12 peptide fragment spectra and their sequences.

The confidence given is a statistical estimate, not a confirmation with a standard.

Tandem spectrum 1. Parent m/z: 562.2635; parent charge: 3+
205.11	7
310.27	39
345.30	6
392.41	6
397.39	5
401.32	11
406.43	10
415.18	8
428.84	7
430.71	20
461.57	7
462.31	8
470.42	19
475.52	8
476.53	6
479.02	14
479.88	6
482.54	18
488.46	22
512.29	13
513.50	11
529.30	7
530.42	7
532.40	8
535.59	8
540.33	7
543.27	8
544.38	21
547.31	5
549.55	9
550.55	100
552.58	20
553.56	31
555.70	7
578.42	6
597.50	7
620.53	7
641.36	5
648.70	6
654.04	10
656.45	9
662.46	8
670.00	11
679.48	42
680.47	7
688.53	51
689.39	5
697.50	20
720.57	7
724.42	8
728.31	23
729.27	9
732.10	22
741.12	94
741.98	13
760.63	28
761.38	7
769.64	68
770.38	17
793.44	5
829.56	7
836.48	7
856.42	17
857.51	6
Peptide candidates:
#1 FGSSLHTVQSESDYK - confident, 99%
Assignments:
205.11	7	b2
310.27	39	y2
345.30	6	n/a
392.41	6	n/a
397.39	5	n/a
401.32	11	n/a
406.43	10	b8-H2O^2
415.18	8	n/a
428.84	7	y7^2
430.71	20	n/a
461.57	7	n/a
462.31	8	n/a
470.42	19	b9-H2O^2
475.52	8	n/a
476.53	6	n/a
479.02	14	n/a
479.88	6	n/a
482.54	18	n/a
488.46	22	n/a
512.29	13	y4
513.50	11	n/a
529.30	7	n/a
530.42	7	n/a
532.40	8	n/a
535.59	8	n/a
540.33	7	n/a
543.27	8	n/a
544.38	21	n/a
547.31	5	n/a
549.55	9	n/a
550.55	100	n/a
552.58	20	n/a
553.56	31	n/a
555.70	7	n/a
578.42	6	n/a
597.50	7	y10^2
620.53	7	n/a
641.36	5	y5
648.70	6	n/a
654.04	10	y11^2
656.45	9	n/a
662.46	8	n/a
670.00	11	n/a
679.48	42	b13-H2O^2
680.47	7	n/a
688.53	51	b13^2
689.39	5	n/a
697.50	20	y12^2
720.57	7	n/a
724.42	8	n/a
728.31	23	y6
729.27	9	y6 iso1
732.10	22	y13-H2O^2
741.12	94	y13^2
741.98	13	n/a
760.63	28	n/a
761.38	7	n/a
769.64	68	y14^2
770.38	17	n/a
793.44	5	n/a
829.56	7	b8
836.48	7	n/a
856.42	17	y7
857.51	6	y7 iso1

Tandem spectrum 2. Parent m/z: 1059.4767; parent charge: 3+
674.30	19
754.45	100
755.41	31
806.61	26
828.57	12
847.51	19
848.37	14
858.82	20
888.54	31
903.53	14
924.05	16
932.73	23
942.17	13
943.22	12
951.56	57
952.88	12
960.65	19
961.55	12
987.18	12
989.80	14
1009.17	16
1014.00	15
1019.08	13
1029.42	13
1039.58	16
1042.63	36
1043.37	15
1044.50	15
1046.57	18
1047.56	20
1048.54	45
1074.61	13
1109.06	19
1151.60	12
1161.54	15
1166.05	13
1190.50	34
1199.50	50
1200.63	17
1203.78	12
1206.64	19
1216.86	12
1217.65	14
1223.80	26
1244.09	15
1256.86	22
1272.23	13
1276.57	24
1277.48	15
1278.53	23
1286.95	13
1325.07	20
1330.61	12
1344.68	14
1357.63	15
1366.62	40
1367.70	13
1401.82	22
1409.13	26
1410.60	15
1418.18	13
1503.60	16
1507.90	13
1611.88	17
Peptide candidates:
#1 RADSEDQEDDDGKAQDAQELLNEIEQSK - probable, 90%
Assignments:
674.30	19	b6
754.45	100	n/a
755.41	31	n/a
806.61	26	n/a
828.57	12	n/a
847.51	19	y7
848.37	14	n/a
858.82	20	y15^2 or b23^3
888.54	31	b16^2
903.53	14	n/a
924.05	16	b17^2
932.73	23	n/a
942.17	13	n/a
943.22	12	n/a
951.56	57	n/a
952.88	12	n/a
960.65	19	y8
961.55	12	y8 iso1
987.18	12	n/a
989.80	14	n/a
1009.17	16	n/a
1014.00	15	n/a
1019.08	13	n/a
1029.42	13	b9-NH3
1039.58	16	n/a
1042.63	36	n/a
1043.37	15	n/a
1044.50	15	n/a
1046.57	18	b9
1047.56	20	n/a
1048.54	45	n/a
1074.61	13	n/a
1109.06	19	b20^2
1151.60	12	n/a
1161.54	15	b10
1166.05	13	n/a
1190.50	34	n/a
1199.50	50	n/a
1200.63	17	n/a
1203.78	12	n/a
1206.64	19	n/a
1216.86	12	n/a
1217.65	14	n/a
1223.80	26	n/a
1244.09	15	n/a
1256.86	22	n/a
1272.23	13	n/a
1276.57	24	b11
1277.48	15	b11 iso1
1278.53	23	n/a
1286.95	13	n/a
1325.07	20	n/a
1330.61	12	n/a
1344.68	14	n/a
1357.63	15	n/a
1366.62	40	n/a
1367.70	13	n/a
1401.82	22	y12
1409.13	26	n/a
1410.60	15	n/a
1418.18	13	n/a
1503.60	16	n/a
1507.90	13	n/a
1611.88	17	n/a

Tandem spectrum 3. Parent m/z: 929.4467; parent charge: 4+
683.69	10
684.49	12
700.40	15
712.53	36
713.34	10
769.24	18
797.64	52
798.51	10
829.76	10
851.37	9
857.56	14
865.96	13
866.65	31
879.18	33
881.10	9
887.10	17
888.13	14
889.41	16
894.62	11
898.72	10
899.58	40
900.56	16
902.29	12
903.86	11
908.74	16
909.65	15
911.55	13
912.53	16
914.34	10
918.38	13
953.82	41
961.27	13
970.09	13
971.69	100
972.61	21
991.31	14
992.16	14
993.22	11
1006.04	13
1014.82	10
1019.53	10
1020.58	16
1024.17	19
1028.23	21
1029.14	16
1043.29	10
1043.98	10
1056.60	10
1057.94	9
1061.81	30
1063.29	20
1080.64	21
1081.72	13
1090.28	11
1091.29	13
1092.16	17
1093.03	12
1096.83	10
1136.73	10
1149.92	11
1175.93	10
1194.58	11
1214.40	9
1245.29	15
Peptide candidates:
#1 ISDITGLSMATAEELQIANYGLGGQYEPHFDFAR - probable, 90%
Assignments:
683.69	10	n/a
684.49	12	n/a
700.40	15	b7
712.53	36	y12^2
713.34	10	n/a
769.24	18	n/a
797.64	52	y14^2
798.51	10	n/a
829.76	10	n/a
851.37	9	n/a
857.56	14	n/a
865.96	13	n/a
866.65	31	n/a
879.18	33	n/a
881.10	9	n/a
887.10	17	n/a
888.13	14	n/a
889.41	16	y7
894.62	11	n/a
898.72	10	n/a
899.58	40	n/a
900.56	16	n/a
902.29	12	n/a
903.86	11	n/a
908.74	16	n/a
909.65	15	n/a
911.55	13	n/a
912.53	16	n/a
914.34	10	n/a
918.38	13	b9
953.82	41	n/a
961.27	13	n/a
970.09	13	n/a
971.69	100	y17^2
972.61	21	n/a
991.31	14	n/a
992.16	14	n/a
993.22	11	n/a
1006.04	13	n/a
1014.82	10	n/a
1019.53	10	n/a
1020.58	16	n/a
1024.17	19	n/a
1028.23	21	y18^2
1029.14	16	n/a
1043.29	10	n/a
1043.98	10	n/a
1056.60	10	n/a
1057.94	9	n/a
1061.81	30	b20^2
1063.29	20	n/a
1080.64	21	n/a
1081.72	13	n/a
1090.28	11	n/a
1091.29	13	n/a
1092.16	17	y19^2
1093.03	12	n/a
1096.83	10	n/a
1136.73	10	n/a
1149.92	11	n/a
1175.93	10	n/a
1194.58	11	n/a
1214.40	9	n/a
1245.29	15	n/a

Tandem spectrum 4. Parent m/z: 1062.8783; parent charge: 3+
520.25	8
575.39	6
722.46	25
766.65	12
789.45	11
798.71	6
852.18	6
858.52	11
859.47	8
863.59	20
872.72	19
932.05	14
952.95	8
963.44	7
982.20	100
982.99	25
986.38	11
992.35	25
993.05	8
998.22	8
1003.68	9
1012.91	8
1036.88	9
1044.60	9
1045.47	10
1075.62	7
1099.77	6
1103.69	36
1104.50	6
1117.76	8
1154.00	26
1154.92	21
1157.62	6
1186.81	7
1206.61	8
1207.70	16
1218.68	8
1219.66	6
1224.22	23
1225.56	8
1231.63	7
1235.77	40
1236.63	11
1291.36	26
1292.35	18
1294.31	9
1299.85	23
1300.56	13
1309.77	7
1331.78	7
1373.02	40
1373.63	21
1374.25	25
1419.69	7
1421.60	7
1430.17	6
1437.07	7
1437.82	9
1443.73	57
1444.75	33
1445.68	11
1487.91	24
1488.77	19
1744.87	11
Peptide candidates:
#1 IVTQFQYTGWPDHGIPDDIDVILTMIAK - probable, 90%
Assignments:
520.25	8	n/a
575.39	6	n/a
722.46	25	y13^2
766.65	12	n/a
789.45	11	y7
798.71	6	n/a
852.18	6	n/a
858.52	11	n/a
859.47	8	n/a
863.59	20	b15-H2O^2 or b7-NH3
872.72	19	b15^2
932.05	14	n/a
952.95	8	n/a
963.44	7	b8-H2O
982.20	100	y18^2
982.99	25	n/a
986.38	11	n/a
992.35	25	y26^3
993.05	8	n/a
998.22	8	n/a
1003.68	9	y9
1012.91	8	n/a
1036.88	9	n/a
1044.60	9	n/a
1045.47	10	n/a
1075.62	7	n/a
1099.77	6	y10-NH3
1103.69	36	y20^2
1104.50	6	n/a
1117.76	8	n/a
1154.00	26	y21^2
1154.92	21	n/a
1157.62	6	n/a
1186.81	7	n/a
1206.61	8	b10-H2O
1207.70	16	b10-NH3
1218.68	8	n/a
1219.66	6	n/a
1224.22	23	n/a
1225.56	8	n/a
1231.63	7	y11
1235.77	40	y22^2
1236.63	11	n/a
1291.36	26	n/a
1292.35	18	n/a
1294.31	9	n/a
1299.85	23	y23^2
1300.56	13	n/a
1309.77	7	n/a
1331.78	7	n/a
1373.02	40	y24^2
1373.63	21	n/a
1374.25	25	n/a
1419.69	7	n/a
1421.60	7	n/a
1430.17	6	n/a
1437.07	7	y25^2
1437.82	9	n/a
1443.73	57	y13
1444.75	33	y13 iso1
1445.68	11	n/a
1487.91	24	y26^2
1488.77	19	n/a
1744.87	11	n/a

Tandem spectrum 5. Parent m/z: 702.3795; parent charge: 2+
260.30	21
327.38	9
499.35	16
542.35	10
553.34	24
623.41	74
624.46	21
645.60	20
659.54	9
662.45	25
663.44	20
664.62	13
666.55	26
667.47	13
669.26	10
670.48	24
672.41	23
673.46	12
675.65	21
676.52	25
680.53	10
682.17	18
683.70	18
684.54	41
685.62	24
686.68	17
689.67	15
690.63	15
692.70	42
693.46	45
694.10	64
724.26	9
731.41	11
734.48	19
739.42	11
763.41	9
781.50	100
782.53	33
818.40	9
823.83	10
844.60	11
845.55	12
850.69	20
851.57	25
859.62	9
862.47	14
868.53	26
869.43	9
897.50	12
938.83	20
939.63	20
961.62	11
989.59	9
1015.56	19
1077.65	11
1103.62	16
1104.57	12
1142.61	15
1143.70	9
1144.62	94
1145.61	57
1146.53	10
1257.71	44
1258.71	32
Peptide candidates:
#1 RVAPEIDSFELK - confident, 99%
Assignments:
260.30	21	y2
327.38	9	b3
499.35	16	n/a
542.35	10	n/a
553.34	24	b5
623.41	74	y5
624.46	21	y5 iso1
645.60	20	n/a
659.54	9	n/a
662.45	25	n/a
663.44	20	n/a
664.62	13	n/a
666.55	26	b6
667.47	13	b6 iso1
669.26	10	n/a
670.48	24	n/a
672.41	23	n/a
673.46	12	n/a
675.65	21	n/a
676.52	25	n/a
680.53	10	n/a
682.17	18	n/a
683.70	18	n/a
684.54	41	n/a
685.62	24	n/a
686.68	17	n/a
689.67	15	n/a
690.63	15	n/a
692.70	42	n/a
693.46	45	precursor-H2O^2
694.10	64	n/a
724.26	9	n/a
731.41	11	n/a
734.48	19	n/a
739.42	11	n/a
763.41	9	b7-H2O
781.50	100	b7
782.53	33	b7 iso1
818.40	9	n/a
823.83	10	n/a
844.60	11	n/a
845.55	12	n/a
850.69	20	n/a
851.57	25	y7
859.62	9	n/a
862.47	14	n/a
868.53	26	b8
869.43	9	b8 iso1
897.50	12	n/a
938.83	20	n/a
939.63	20	n/a
961.62	11	n/a
989.59	9	n/a
1015.56	19	b9
1077.65	11	y9
1103.62	16	n/a
1104.57	12	n/a
1142.61	15	n/a
1143.70	9	n/a
1144.62	94	b10
1145.61	57	b10 iso1
1146.53	10	n/a
1257.71	44	b11
1258.71	32	b11 iso1

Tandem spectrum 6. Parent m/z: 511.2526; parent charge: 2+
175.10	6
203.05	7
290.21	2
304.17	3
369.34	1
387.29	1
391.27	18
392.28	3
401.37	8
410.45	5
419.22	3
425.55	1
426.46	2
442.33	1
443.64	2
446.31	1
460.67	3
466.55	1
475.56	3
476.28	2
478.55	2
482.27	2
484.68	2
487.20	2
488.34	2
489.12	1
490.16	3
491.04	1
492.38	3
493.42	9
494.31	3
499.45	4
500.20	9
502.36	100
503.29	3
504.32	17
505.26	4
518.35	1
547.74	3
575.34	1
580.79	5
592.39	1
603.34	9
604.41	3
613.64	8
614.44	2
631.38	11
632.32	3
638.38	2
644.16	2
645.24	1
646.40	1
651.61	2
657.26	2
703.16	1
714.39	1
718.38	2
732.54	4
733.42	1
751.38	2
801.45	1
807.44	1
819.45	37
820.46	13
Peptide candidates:
#1 AMSEVLSER - confident, 99%
Assignments:
175.10	6	n/a
203.05	7	b2
290.21	2	n/a
304.17	3	y2
369.34	1	n/a
387.29	1	n/a
391.27	18	y3
392.28	3	y3 iso1
401.37	8	y7-H2O^2
410.45	5	n/a
419.22	3	b4
425.55	1	n/a
426.46	2	n/a
442.33	1	n/a
443.64	2	n/a
446.31	1	n/a
460.67	3	n/a
466.55	1	n/a
475.56	3	n/a
476.28	2	n/a
478.55	2	n/a
482.27	2	n/a
484.68	2	n/a
487.20	2	y4-NH3
488.34	2	n/a
489.12	1	n/a
490.16	3	n/a
491.04	1	n/a
492.38	3	n/a
493.42	9	n/a
494.31	3	n/a
499.45	4	n/a
500.20	9	b5-H2O
502.36	100	precursor-H2O^2
503.29	3	n/a
504.32	17	y4
505.26	4	y4 iso1
518.35	1	n/a
547.74	3	n/a
575.34	1	n/a
580.79	5	n/a
592.39	1	n/a
603.34	9	y5
604.41	3	y5 iso1
613.64	8	n/a
614.44	2	n/a
631.38	11	b6
632.32	3	b6 iso1
638.38	2	n/a
644.16	2	n/a
645.24	1	n/a
646.40	1	n/a
651.61	2	n/a
657.26	2	n/a
703.16	1	n/a
714.39	1	n/a
718.38	2	b7
732.54	4	y6
733.42	1	y6 iso1
751.38	2	n/a
801.45	1	n/a
807.44	1	n/a
819.45	37	y7
820.46	13	y7 iso1

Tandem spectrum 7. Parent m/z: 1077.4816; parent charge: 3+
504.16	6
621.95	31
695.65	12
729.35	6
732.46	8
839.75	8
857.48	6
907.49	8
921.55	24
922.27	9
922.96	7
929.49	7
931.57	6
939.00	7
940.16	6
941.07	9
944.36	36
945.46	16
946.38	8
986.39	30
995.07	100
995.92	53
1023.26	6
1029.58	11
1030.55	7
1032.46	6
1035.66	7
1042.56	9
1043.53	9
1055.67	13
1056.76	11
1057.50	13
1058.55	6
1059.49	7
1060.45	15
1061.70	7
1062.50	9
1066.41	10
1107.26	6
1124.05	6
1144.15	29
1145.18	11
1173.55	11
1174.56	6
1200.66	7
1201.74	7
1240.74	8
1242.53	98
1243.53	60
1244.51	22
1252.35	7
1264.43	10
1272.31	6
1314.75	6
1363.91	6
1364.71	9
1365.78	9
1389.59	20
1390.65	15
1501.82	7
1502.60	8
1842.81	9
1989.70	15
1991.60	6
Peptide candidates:
#1 ARPGEEEQYIC(cam)TEDYFPSNPDEVTLDR - probable, 90%
Assignments:
504.16	6	y4
621.95	31	y11^2
695.65	12	n/a
729.35	6	n/a
732.46	8	y6
839.75	8	b14^2
857.48	6	n/a
907.49	8	n/a
921.55	24	b15^2
922.27	9	n/a
922.96	7	n/a
929.49	7	n/a
931.57	6	n/a
939.00	7	n/a
940.16	6	n/a
941.07	9	n/a
944.36	36	y8
945.46	16	y8 iso1
946.38	8	n/a
986.39	30	b16-NH3^2 or b16-H2O^2
995.07	100	b16^2
995.92	53	n/a
1023.26	6	n/a
1029.58	11	y17^2
1030.55	7	n/a
1032.46	6	a9
1035.66	7	n/a
1042.56	9	n/a
1043.53	9	n/a
1055.67	13	n/a
1056.76	11	n/a
1057.50	13	n/a
1058.55	6	n/a
1059.49	7	n/a
1060.45	15	b9
1061.70	7	n/a
1062.50	9	n/a
1066.41	10	n/a
1107.26	6	n/a
1124.05	6	n/a
1144.15	29	b19^2
1145.18	11	n/a
1173.55	11	b10
1174.56	6	b10 iso1
1200.66	7	n/a
1201.74	7	n/a
1240.74	8	n/a
1242.53	98	y11
1243.53	60	y11 iso1
1244.51	22	n/a
1252.35	7	n/a
1264.43	10	n/a
1272.31	6	n/a
1314.75	6	b22^2
1363.91	6	b23^2
1364.71	9	n/a
1365.78	9	n/a
1389.59	20	y12
1390.65	15	y12 iso1
1501.82	7	n/a
1502.60	8	y25^2
1842.81	9	n/a
1989.70	15	n/a
1991.60	6	n/a

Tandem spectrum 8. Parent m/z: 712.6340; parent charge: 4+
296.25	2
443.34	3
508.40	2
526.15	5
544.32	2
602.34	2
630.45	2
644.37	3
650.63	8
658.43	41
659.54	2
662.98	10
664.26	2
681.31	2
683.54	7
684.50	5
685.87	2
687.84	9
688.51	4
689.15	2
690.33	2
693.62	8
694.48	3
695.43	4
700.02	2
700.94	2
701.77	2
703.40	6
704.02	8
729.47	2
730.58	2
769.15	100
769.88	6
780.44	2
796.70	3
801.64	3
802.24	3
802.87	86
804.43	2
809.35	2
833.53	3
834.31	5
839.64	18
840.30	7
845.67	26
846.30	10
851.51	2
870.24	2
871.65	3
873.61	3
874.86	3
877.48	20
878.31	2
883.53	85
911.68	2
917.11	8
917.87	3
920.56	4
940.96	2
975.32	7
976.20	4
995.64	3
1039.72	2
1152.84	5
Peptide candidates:
#1 VTLETPEEPIHPAEELYGIVGANLKK - probable, 90%
Assignments:
296.25	2	b3-H2O
443.34	3	b4
508.40	2	n/a
526.15	5	n/a
544.32	2	b5
602.34	2	n/a
630.45	2	y6
644.37	3	n/a
650.63	8	y18^3
658.43	41	n/a
659.54	2	n/a
662.98	10	n/a
664.26	2	n/a
681.31	2	n/a
683.54	7	n/a
684.50	5	n/a
685.87	2	n/a
687.84	9	n/a
688.51	4	n/a
689.15	2	n/a
690.33	2	n/a
693.62	8	y19^3
694.48	3	n/a
695.43	4	n/a
700.02	2	n/a
700.94	2	n/a
701.77	2	n/a
703.40	6	n/a
704.02	8	n/a
729.47	2	y7
730.58	2	n/a
769.15	100	y21^3
769.88	6	n/a
780.44	2	n/a
796.70	3	n/a
801.64	3	y15^2
802.24	3	n/a
802.87	86	y22^3
804.43	2	n/a
809.35	2	n/a
833.53	3	n/a
834.31	5	n/a
839.64	18	y23-H2O^3
840.30	7	n/a
845.67	26	y23^3
846.30	10	n/a
851.51	2	n/a
870.24	2	y16^2
871.65	3	n/a
873.61	3	n/a
874.86	3	n/a
877.48	20	y24-H2O^3 or y24-NH3^3
878.31	2	n/a
883.53	85	y24^3
911.68	2	n/a
917.11	8	y25^3
917.87	3	n/a
920.56	4	n/a
940.96	2	n/a
975.32	7	n/a
976.20	4	n/a
995.64	3	n/a
1039.72	2	y19^2
1152.84	5	y21^2

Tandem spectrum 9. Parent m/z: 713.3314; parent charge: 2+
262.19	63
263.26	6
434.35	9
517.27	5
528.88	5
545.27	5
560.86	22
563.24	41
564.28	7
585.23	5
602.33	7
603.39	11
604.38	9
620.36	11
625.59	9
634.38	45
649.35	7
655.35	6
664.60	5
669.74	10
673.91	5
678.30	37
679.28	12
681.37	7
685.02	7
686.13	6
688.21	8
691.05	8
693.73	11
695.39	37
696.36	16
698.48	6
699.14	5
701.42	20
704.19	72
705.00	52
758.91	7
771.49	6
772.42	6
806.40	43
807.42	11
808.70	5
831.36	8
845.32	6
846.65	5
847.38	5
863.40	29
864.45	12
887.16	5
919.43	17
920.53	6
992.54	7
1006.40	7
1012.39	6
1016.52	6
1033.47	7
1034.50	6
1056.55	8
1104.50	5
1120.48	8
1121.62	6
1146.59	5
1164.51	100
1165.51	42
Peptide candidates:
#1 SAFSNLKDEGDSR - confident, 99%
Assignments:
262.19	63	y2
263.26	6	n/a
434.35	9	y4
517.27	5	y9^2
528.88	5	n/a
545.27	5	y5-H2O
560.86	22	y10^2
563.24	41	y5
564.28	7	y5 iso1
585.23	5	n/a
602.33	7	b6-H2O
603.39	11	b6-NH3
604.38	9	n/a
620.36	11	b6
625.59	9	n/a
634.38	45	y11^2
649.35	7	n/a
655.35	6	n/a
664.60	5	n/a
669.74	10	y12^2
673.91	5	n/a
678.30	37	y6
679.28	12	y6 iso1
681.37	7	n/a
685.02	7	n/a
686.13	6	n/a
688.21	8	n/a
691.05	8	n/a
693.73	11	n/a
695.39	37	n/a
696.36	16	n/a
698.48	6	n/a
699.14	5	n/a
701.42	20	n/a
704.19	72	precursor-H2O^2
705.00	52	n/a
758.91	7	n/a
771.49	6	n/a
772.42	6	n/a
806.40	43	y7
807.42	11	y7 iso1
808.70	5	n/a
831.36	8	n/a
845.32	6	n/a
846.65	5	n/a
847.38	5	n/a
863.40	29	b8
864.45	12	b8 iso1
887.16	5	n/a
919.43	17	y8
920.53	6	y8 iso1
992.54	7	b9
1006.40	7	n/a
1012.39	6	n/a
1016.52	6	y9-NH3
1033.47	7	y9
1034.50	6	y9 iso1
1056.55	8	n/a
1104.50	5	n/a
1120.48	8	y10
1121.62	6	y10 iso1
1146.59	5	b11-H2O
1164.51	100	b11
1165.51	42	b11 iso1

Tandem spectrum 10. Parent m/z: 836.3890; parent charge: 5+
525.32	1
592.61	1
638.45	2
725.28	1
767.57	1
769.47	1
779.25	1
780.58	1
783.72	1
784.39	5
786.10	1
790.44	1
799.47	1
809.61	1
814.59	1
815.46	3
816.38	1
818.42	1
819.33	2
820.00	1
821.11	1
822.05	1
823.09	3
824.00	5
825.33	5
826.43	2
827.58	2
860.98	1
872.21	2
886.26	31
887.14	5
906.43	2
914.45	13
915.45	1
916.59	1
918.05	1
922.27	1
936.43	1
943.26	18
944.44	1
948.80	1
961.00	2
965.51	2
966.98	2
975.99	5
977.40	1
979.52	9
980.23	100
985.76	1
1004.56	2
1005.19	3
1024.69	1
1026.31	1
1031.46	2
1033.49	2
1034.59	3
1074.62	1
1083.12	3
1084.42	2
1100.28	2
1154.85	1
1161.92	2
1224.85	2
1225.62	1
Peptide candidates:
#1 YVFDIGC(cam)EQHGEYIPIEQEKEDKGDDEEPSANIVPK - probable, 90%
Assignments:
525.32	1	n/a
592.61	1	n/a
638.45	2	n/a
725.28	1	n/a
767.57	1	n/a
769.47	1	n/a
779.25	1	n/a
780.58	1	n/a
783.72	1	n/a
784.39	5	n/a
786.10	1	n/a
790.44	1	n/a
799.47	1	n/a
809.61	1	n/a
814.59	1	n/a
815.46	3	n/a
816.38	1	n/a
818.42	1	n/a
819.33	2	n/a
820.00	1	n/a
821.11	1	n/a
822.05	1	n/a
823.09	3	y22^3
824.00	5	n/a
825.33	5	y8
826.43	2	y8 iso1
827.58	2	n/a
860.98	1	n/a
872.21	2	y16^2
886.26	31	n/a
887.14	5	n/a
906.43	2	n/a
914.45	13	n/a
915.45	1	n/a
916.59	1	n/a
918.05	1	n/a
922.27	1	n/a
936.43	1	n/a
943.26	18	n/a
944.44	1	n/a
948.80	1	n/a
961.00	2	n/a
965.51	2	n/a
966.98	2	n/a
975.99	5	n/a
977.40	1	n/a
979.52	9	n/a
980.23	100	n/a
985.76	1	n/a
1004.56	2	n/a
1005.19	3	n/a
1024.69	1	n/a
1026.31	1	n/a
1031.46	2	n/a
1033.49	2	n/a
1034.59	3	n/a
1074.62	1	n/a
1083.12	3	n/a
1084.42	2	n/a
1100.28	2	n/a
1154.85	1	n/a
1161.92	2	n/a
1224.85	2	n/a
1225.62	1	n/a

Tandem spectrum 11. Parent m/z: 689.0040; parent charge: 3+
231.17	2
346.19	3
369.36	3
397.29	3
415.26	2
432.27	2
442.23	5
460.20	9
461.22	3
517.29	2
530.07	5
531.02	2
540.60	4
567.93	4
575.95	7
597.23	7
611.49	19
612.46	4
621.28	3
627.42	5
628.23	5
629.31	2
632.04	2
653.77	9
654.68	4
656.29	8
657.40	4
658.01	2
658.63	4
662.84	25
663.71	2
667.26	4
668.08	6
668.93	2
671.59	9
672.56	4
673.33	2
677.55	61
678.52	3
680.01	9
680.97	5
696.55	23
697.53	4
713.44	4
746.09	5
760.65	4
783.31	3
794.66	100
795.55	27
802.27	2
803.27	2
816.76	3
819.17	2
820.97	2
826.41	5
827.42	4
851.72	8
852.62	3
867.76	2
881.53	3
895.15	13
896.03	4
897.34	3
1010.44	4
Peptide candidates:
#1 EFSNPVGLAAGFDKDGEGVR - confident, 99%
Assignments:
231.17	2	n/a
346.19	3	b3-H2O
369.36	3	n/a
397.29	3	n/a
415.26	2	n/a
432.27	2	n/a
442.23	5	y4-H2O
460.20	9	y4
461.22	3	n/a
517.29	2	y5
530.07	5	n/a
531.02	2	n/a
540.60	4	n/a
567.93	4	n/a
575.95	7	y11^2
597.23	7	n/a
611.49	19	y12^2
612.46	4	n/a
621.28	3	n/a
627.42	5	n/a
628.23	5	n/a
629.31	2	n/a
632.04	2	n/a
653.77	9	b13^2
654.68	4	n/a
656.29	8	b6-H2O
657.40	4	b6-H2O iso1
658.01	2	n/a
658.63	4	n/a
662.84	25	n/a
663.71	2	n/a
667.26	4	n/a
668.08	6	y13^2
668.93	2	n/a
671.59	9	n/a
672.56	4	n/a
673.33	2	n/a
677.55	61	n/a
678.52	3	n/a
680.01	9	n/a
680.97	5	n/a
696.55	23	y14^2
697.53	4	n/a
713.44	4	n/a
746.09	5	y15^2
760.65	4	n/a
783.31	3	n/a
794.66	100	y16^2
795.55	27	n/a
802.27	2	n/a
803.27	2	n/a
816.76	3	n/a
819.17	2	n/a
820.97	2	n/a
826.41	5	b8-H2O
827.42	4	n/a
851.72	8	n/a
852.62	3	n/a
867.76	2	n/a
881.53	3	n/a
895.15	13	y18^2
896.03	4	n/a
897.34	3	n/a
1010.44	4	n/a

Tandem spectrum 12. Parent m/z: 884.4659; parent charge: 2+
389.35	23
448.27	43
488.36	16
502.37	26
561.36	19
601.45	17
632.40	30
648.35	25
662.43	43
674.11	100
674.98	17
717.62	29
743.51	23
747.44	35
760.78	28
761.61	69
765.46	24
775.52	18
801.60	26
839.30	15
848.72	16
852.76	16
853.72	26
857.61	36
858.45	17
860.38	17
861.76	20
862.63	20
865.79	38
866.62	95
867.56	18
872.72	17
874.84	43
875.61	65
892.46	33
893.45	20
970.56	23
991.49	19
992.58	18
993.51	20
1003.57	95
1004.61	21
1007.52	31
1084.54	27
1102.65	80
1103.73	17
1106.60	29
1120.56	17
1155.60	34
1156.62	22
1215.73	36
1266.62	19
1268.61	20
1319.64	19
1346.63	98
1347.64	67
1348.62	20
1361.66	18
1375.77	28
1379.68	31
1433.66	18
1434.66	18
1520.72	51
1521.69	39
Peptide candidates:
#1 SGTFC(cam)LVDSSLVIIEK - confident, 99%
Assignments:
389.35	23	y3
448.27	43	n/a
488.36	16	n/a
502.37	26	y4
561.36	19	n/a
601.45	17	y5
632.40	30	n/a
648.35	25	b6-H2O
662.43	43	n/a
674.11	100	n/a
674.98	17	n/a
717.62	29	n/a
743.51	23	n/a
747.44	35	b7-H2O
760.78	28	n/a
761.61	69	n/a
765.46	24	b7
775.52	18	n/a
801.60	26	y7
839.30	15	n/a
848.72	16	n/a
852.76	16	n/a
853.72	26	n/a
857.61	36	n/a
858.45	17	n/a
860.38	17	n/a
861.76	20	n/a
862.63	20	n/a
865.79	38	n/a
866.62	95	n/a
867.56	18	n/a
872.72	17	n/a
874.84	43	n/a
875.61	65	precursor-H2O^2
892.46	33	n/a
893.45	20	n/a
970.56	23	n/a
991.49	19	n/a
992.58	18	n/a
993.51	20	n/a
1003.57	95	y9
1004.61	21	y9 iso1
1007.52	31	n/a
1084.54	27	y10-H2O
1102.65	80	y10
1103.73	17	y10 iso1
1106.60	29	n/a
1120.56	17	n/a
1155.60	34	n/a
1156.62	22	n/a
1215.73	36	y11
1266.62	19	b12
1268.61	20	n/a
1319.64	19	n/a
1346.63	98	n/a
1347.64	67	n/a
1348.62	20	n/a
1361.66	18	b13-H2O
1375.77	28	y12
1379.68	31	b13
1433.66	18	n/a
1434.66	18	n/a
1520.72	51	n/a
1521.69	39	n/a

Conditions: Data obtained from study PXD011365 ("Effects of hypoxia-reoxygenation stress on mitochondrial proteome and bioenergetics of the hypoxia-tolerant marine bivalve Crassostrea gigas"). The material is from Magallana gigas. The enzyme used for digestion was trypsin. MS2 resolution: low (0.5 m/z tolerance).